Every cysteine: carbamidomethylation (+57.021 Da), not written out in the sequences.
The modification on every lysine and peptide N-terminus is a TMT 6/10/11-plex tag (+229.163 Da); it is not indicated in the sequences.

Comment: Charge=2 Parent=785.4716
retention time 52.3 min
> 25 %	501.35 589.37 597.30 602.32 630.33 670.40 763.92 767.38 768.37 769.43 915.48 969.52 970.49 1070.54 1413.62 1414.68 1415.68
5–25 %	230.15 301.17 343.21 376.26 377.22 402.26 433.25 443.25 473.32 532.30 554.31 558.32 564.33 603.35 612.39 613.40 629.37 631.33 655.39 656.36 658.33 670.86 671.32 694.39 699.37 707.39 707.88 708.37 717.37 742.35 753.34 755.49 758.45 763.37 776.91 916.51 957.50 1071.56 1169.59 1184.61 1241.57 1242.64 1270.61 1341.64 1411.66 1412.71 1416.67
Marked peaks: a1 301.17 | y1 376.26 | y2 433.25 | y3 532.30 | b4 554.31 | b5 655.39 | b5 isotope 656.36 | y7 915.48 | y7 isotope 916.51 | y9-NH3 1070.54 | y9-NH3 isotope 1071.56 | y10 1184.61 | y11 1241.57 | y11 isotope 1242.64
Shortlist:
1. VGPATPSAQVGK	probable, 90%
Mods: only the fixed ones; Error: -0.3 ppm; Intensity explained: 20%; Bond coverage: 7 of 11; From protein: Treacle protein (TCOF1, Q13428); Protein's organism: Homo sapiens; Precursor neutral mass: 1568.929 Da; Stretches of unproven order: P3-A4, P6-Q9

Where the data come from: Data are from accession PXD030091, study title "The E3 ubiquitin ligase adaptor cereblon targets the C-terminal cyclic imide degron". The study covers Homo sapiens and Bos taurus. Conditions of this sample: strain: HEK293T; material: cultured cells; extract: tryptic peptides, high-pH reversed-phase fraction; fraction: 14. Proteins were cut into peptides with trypsin. Instrument: Orbitrap Fusion Lumos, CID. MS2 resolution: low (0.5 m/z tolerance).